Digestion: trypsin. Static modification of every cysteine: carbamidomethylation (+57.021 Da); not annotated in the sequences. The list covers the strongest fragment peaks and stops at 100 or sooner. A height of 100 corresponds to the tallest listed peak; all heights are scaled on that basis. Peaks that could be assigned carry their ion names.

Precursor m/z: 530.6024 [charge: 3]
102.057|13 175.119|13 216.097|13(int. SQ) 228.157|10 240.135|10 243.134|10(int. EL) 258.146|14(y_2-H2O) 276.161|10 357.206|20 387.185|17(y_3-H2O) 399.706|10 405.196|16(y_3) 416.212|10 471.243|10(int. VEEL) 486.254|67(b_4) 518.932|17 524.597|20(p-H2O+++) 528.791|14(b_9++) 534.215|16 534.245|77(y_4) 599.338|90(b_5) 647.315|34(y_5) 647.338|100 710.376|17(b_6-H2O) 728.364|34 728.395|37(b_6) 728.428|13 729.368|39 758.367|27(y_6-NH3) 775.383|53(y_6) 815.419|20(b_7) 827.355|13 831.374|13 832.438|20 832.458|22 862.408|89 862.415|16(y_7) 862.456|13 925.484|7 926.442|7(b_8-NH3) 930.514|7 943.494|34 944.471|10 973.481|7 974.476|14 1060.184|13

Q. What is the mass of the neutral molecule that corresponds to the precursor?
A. A neutral mass of 1588.785 Da follows from (m/z − 1.00728) × 3.

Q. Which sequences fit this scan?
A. {"KVEELESQLEEEK": 0.99}